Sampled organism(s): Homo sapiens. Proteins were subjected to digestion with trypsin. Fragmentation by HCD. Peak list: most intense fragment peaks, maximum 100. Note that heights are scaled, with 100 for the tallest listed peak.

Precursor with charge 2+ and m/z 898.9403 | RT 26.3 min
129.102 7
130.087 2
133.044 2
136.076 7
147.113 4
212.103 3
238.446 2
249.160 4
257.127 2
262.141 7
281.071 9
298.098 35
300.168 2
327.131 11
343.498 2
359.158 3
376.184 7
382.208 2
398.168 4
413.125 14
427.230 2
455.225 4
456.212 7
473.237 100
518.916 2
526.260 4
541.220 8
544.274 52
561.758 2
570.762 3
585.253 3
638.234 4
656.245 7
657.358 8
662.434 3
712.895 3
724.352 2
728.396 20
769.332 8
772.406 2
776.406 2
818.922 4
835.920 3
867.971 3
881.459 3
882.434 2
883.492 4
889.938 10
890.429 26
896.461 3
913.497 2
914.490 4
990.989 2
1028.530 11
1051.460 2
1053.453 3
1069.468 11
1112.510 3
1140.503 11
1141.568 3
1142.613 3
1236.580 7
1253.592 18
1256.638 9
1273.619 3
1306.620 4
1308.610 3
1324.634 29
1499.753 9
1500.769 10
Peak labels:
y1 +K	147.113
y2 +D	262.141
y3 +N	376.184
y4 +P	473.237
y5 +A	544.274
y6 +I	657.358
y7 +A	728.396
y9 +SV	914.490
y10 +N	1028.530
y12 +DI	1256.638
y15++ +HDK	818.922
b2 +C[+57.0215]H	298.098
b3 +D	413.125
b4 +K	541.220
b5 +D	656.245
b6 +I	769.332
b9 +NSV	1069.468
b10 +A	1140.503
b10++	570.762
b11 +I	1253.592
b12 +A	1324.634
y1-H2O	129.102
y1-NH3	130.087
y3-NH3	359.158
y4-H2O	455.225
y4-NH3	456.212
y5-H2O	526.260
b5-H2O	638.234
b9-H2O	1051.460
b10-H2O++	561.758
b11-NH3	1236.580
b12-H2O	1306.620
a1	133.044
prec-H2O++	889.938
prec-NH3++	890.429
internal PN	212.103
internal PND	327.131
internal APND	398.168
Putative IDs:
#1 C[+57.0215]HDKDINSVAIAPNDK, 99%
Modifications: carbamidomethylation on C1
Molecular formula: C74H121N23O27S
Calculated mass: 1795.8523 Da
Backbone bonds with an ion: 14 of 15
Source protein: Transducin beta-like protein 3 (TBL3, Q12788)
Organism: Homo sapiens
Order not shown by the fragments: S8-V9